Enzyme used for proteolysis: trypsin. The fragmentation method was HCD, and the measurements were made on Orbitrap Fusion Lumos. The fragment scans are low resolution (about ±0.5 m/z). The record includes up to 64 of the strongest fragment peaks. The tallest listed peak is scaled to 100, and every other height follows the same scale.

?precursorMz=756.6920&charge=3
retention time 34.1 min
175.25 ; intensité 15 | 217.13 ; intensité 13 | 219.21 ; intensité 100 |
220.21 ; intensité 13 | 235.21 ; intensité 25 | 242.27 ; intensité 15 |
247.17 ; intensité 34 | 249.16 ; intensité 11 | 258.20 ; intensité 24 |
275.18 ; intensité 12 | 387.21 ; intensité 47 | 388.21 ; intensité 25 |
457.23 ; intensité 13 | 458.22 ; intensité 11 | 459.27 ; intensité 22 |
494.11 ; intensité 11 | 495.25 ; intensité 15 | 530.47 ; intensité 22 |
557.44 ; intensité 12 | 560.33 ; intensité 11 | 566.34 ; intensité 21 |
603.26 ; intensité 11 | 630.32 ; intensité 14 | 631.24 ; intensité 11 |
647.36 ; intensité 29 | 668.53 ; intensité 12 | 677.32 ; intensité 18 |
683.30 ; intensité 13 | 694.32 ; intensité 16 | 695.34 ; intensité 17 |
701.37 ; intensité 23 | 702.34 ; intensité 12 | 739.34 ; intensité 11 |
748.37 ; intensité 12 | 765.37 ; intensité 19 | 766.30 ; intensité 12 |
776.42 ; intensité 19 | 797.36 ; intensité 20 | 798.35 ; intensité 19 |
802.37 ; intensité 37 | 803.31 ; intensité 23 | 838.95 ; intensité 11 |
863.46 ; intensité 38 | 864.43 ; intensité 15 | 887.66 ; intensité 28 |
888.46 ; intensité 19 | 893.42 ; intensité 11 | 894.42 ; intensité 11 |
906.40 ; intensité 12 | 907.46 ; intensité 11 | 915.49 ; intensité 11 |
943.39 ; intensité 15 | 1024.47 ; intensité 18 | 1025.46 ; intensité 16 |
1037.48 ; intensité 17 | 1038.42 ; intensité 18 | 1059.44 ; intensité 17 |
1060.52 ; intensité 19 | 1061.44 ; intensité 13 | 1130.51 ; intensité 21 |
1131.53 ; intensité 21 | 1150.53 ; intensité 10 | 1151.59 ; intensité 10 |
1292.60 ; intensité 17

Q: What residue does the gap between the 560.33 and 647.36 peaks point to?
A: The residue matching the gap of 87.03 is serine (S), residue mass 87.03.

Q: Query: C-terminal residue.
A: K (lysine).

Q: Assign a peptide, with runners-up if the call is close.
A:
- FVFTPHMEAECLSESTALQK - confident

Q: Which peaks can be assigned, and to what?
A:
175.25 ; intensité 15 unknown | 217.13 ; intensité 13 unknown | 219.21 ; intensité 100 a2 |
220.21 ; intensité 13 unknown | 235.21 ; intensité 25 unknown | 242.27 ; intensité 15 unknown |
247.17 ; intensité 34 b2 | 249.16 ; intensité 11 unknown | 258.20 ; intensité 24 unknown |
275.18 ; intensité 12 y2 | 387.21 ; intensité 47 unknown | 388.21 ; intensité 25 unknown |
457.23 ; intensité 13 unknown | 458.22 ; intensité 11 unknown | 459.27 ; intensité 22 y4 |
494.11 ; intensité 11 unknown | 495.25 ; intensité 15 b4 | 530.47 ; intensité 22 unknown |
557.44 ; intensité 12 unknown | 560.33 ; intensité 11 y5 | 566.34 ; intensité 21 unknown |
603.26 ; intensité 11 unknown | 630.32 ; intensité 14 y6-17 | 631.24 ; intensité 11 unknown |
647.36 ; intensité 29 y6 | 668.53 ; intensité 12 unknown | 677.32 ; intensité 18 unknown |
683.30 ; intensité 13 unknown | 694.32 ; intensité 16 b12-18^2 | 695.34 ; intensité 17 unknown |
701.37 ; intensité 23 a6 | 702.34 ; intensité 12 unknown | 739.34 ; intensité 11 unknown |
748.37 ; intensité 12 unknown | 765.37 ; intensité 19 unknown | 766.30 ; intensité 12 unknown |
776.42 ; intensité 19 y7 | 797.36 ; intensité 20 unknown | 798.35 ; intensité 19 unknown |
802.37 ; intensité 37 b14-18^2 | 803.31 ; intensité 23 unknown | 838.95 ; intensité 11 y15^2 |
863.46 ; intensité 38 y8 | 864.43 ; intensité 15 y8+i | 887.66 ; intensité 28 y16^2 |
888.46 ; intensité 19 unknown | 893.42 ; intensité 11 unknown | 894.42 ; intensité 11 unknown |
906.40 ; intensité 12 unknown | 907.46 ; intensité 11 unknown | 915.49 ; intensité 11 unknown |
943.39 ; intensité 15 unknown | 1024.47 ; intensité 18 unknown | 1025.46 ; intensité 16 unknown |
1037.48 ; intensité 17 unknown | 1038.42 ; intensité 18 unknown | 1059.44 ; intensité 17 unknown |
1060.52 ; intensité 19 b9 | 1061.44 ; intensité 13 b9+i | 1130.51 ; intensité 21 unknown |
1131.53 ; intensité 21 unknown | 1150.53 ; intensité 10 unknown | 1151.59 ; intensité 10 unknown |
1292.60 ; intensité 17 b11

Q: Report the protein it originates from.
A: Fatty acid synthase (Fasn, P19096), residues 1118 to 1137.

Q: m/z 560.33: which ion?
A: m/z 560.33 represents y5, namely the last 5 residues (TALQK), charge 1+.

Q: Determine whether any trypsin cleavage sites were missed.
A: Zero.